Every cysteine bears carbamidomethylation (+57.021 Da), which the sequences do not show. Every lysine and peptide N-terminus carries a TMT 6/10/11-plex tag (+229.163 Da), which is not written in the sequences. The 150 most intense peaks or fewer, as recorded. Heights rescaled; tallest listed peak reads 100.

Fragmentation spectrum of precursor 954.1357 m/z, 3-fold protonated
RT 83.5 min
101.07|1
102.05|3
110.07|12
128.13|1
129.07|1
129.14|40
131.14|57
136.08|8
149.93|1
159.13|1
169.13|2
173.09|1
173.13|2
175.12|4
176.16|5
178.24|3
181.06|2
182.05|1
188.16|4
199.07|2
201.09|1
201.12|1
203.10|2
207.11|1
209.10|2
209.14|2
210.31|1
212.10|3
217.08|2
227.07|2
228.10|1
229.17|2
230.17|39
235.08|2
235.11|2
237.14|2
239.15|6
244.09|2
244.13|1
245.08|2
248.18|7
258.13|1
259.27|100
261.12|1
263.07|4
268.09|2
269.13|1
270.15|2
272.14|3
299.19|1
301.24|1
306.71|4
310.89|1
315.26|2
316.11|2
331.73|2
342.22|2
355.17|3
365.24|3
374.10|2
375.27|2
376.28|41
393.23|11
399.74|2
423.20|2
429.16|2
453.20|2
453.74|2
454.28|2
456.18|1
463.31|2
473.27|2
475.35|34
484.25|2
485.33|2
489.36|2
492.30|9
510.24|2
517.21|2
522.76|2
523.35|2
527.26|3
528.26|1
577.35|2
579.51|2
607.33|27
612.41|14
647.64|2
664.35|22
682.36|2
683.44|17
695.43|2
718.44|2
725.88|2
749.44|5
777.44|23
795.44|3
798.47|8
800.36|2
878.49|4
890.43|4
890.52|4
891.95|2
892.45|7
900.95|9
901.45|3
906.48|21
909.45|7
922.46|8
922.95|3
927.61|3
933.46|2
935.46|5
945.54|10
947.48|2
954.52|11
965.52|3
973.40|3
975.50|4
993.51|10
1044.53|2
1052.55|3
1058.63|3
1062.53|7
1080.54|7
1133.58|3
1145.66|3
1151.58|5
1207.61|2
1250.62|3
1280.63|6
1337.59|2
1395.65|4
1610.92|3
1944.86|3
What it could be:
#1 YVNGLESSAEDM[+15.9949]SSSLFDAHVK | highly likely
Modifications: oxidation on M12
Chemical formula: C118[13C]8H196N28[15N]2O43S
Matched intensity: 42%
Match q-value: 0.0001
From protein: Succinate dehydrogenase flavoprotein subunit (sdhA, P08065)
Organism: Bacillus subtilis
Precursor neutral mass: 2859.385 Da
Order not shown by the fragments: N3-S14
Peak assignments: 102.05 imm E; 110.07 imm H; 128.13 reporter; 129.14 reporter; 131.14 reporter; 136.08 imm Y; 230.17 cleaved tag; 306.71 y3++; 316.11 internal-AED; 342.22 y4++; 365.24 a1; 376.28 y1; 393.23 b1; 399.74 y5++; 423.20 internal-DAHV; 473.27 y6++; 475.35 y2; 492.30 b2; 612.41 y3; 683.44 y4; 798.47 y5; 945.54 y6; 975.50 b7-NH3; 1058.63 y7; 1062.53 b8-NH3; 1133.58 b9-NH3; 1145.66 y8

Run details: Source organism: Bacillus subtilis PY79. Sample details: strain: PY79; material: mature spores; extract: high pH reversed-phase peptide fraction; fraction: 3. The proteins were cleaved with trypsin. Acquisition instrument: Orbitrap Fusion.